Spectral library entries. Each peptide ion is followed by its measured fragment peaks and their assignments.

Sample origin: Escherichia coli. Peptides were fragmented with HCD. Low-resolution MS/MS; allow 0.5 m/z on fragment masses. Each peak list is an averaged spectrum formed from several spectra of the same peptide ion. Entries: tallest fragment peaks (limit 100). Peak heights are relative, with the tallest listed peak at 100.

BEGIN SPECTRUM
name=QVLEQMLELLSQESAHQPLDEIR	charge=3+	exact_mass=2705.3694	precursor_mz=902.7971
mass,Int. %,annotation
200.23,28,
228.17,31,b2+
229.15,23,
244.15,15,
288.21,22,y2+
343.29,17,
371.21,18,
452.31,20,b4-H2O+
472.58,15,
504.41,22,
518.53,34,
520.62,20,
551.91,25,
581.20,21,
586.29,20,
587.17,15,
605.24,15,
608.97,16,
614.20,36,
633.88,17,
643.45,30,
654.00,16,
658.66,15,
673.19,18,
683.34,15,
686.51,15,
701.34,26,
705.85,17,
711.34,26,b6-H2O+
712.43,31,
714.05,20,
715.06,17,
725.45,25,y6-NH3+
726.30,16,
730.78,23,
733.51,17,
741.73,25,
742.46,100,y6+
743.34,35,y6+ isotope
751.76,16,
755.87,54,y13++
762.23,21,
764.78,21,
774.16,23,
792.36,19,
793.55,18,
812.58,41,
836.05,21,
839.48,16,
846.05,23,
853.46,20,y7-NH3+
858.03,17,
861.17,17,
868.39,36,y15++
870.67,18,y7+
871.53,20,
875.35,17,
876.08,15,
886.55,22,
891.45,70,
894.12,33,
895.10,16,
897.31,46,
913.82,31,
915.76,19,
918.44,18,
920.96,16,
933.22,55,y16++
954.79,16,
960.63,16,
975.38,40,
977.06,15,
980.14,19,
989.74,16,y17++
990.44,35,
993.29,20,
1007.57,52,y8+
1054.96,22,y18++
1055.70,24,
1057.01,25,
1062.14,22,
1078.47,25,y9+
1099.53,16,
1101.78,18,
1108.58,24,
1110.61,16,
1119.57,34,
1123.69,16,
1150.63,28,
1159.58,21,
1165.92,26,
1174.81,25,
1175.61,22,
1183.98,62,y20++
1184.75,24,
1240.54,56,y21++
1241.69,25,
1255.58,25,
1294.84,25,y11+
1474.08,19,
END SPECTRUM
Chance of being right: 99%